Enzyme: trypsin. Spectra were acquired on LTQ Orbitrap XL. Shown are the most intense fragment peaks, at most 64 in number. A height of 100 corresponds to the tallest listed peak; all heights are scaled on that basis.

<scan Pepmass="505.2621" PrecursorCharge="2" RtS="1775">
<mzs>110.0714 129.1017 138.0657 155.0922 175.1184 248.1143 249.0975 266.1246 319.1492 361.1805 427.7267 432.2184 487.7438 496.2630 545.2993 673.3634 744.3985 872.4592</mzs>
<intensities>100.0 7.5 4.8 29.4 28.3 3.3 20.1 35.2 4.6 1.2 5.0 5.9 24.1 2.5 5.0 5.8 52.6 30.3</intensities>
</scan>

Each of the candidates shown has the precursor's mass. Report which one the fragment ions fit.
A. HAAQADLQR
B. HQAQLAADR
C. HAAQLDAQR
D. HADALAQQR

The answer is HQAQLAADR, option B. b and y ion matches: 2 for A, 8 for B, 2 for C and 2 for D.

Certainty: confident, 99%
Identified fragments: 110.0714 is imm H; 175.1184 is y1; 248.1143 is b2-18; 249.0975 is b2-17; 266.1246 is b2; 319.1492 is b3-18; 361.1805 is y3; 427.7267 is y8-18^2; 432.2184 is y4; 496.2630 is prec-18^2; 545.2993 is y5; 673.3634 is y6; 744.3985 is y7; 872.4592 is y8